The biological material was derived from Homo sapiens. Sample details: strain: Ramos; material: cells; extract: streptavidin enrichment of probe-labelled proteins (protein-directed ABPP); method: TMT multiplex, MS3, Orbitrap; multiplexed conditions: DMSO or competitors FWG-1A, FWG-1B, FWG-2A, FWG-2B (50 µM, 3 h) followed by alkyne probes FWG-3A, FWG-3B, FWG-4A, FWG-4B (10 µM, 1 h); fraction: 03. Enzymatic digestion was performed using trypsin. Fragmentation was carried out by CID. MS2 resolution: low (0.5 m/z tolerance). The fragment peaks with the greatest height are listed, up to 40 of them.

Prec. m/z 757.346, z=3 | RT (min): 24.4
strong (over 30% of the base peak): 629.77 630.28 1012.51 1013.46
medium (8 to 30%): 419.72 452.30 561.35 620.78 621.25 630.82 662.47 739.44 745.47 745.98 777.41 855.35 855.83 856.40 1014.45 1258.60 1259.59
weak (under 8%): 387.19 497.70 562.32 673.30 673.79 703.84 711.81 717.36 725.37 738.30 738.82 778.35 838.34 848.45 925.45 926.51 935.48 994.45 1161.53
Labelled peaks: y12++ 629.77 | b6 1012.51 | b6 M+1 1013.46 | y5 561.35 | b1 452.30 | b13++ 855.83 | y12 1258.60 | y7 777.41 | y12 M+1 1259.59 | y12-H2O++ 620.78 | b4++ 419.72 | y6 662.47 | y5 M+1 562.32 | b11-H2O++ 738.30 | b6-H2O 994.45 | b5 925.45 | y8 848.45 | y7 M+1 778.35 | b4 838.34 | y9 935.48 | y13++ 673.30 | y11 1161.53 | b10++ 711.81 | b5 M+1 926.51
Plausible peptides:
1. (+304.21)-M(+15.99)PC(+57.02)ESSPPESADTPTSTR, 0.99
PTMs: a TMTpro tag on the N-terminus, oxidation on M1 and carbamidomethylation on C3
Theoretical neutral mass: 2269.0163 Da
Cleavages seen: 10 of 17
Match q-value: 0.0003
Protein match: Proliferation marker protein Ki-67 (MKI67, P46013)
Protein positions: 1371-1388
Protein's organism: Homo sapiens
Neutral mass: 2269.016 Da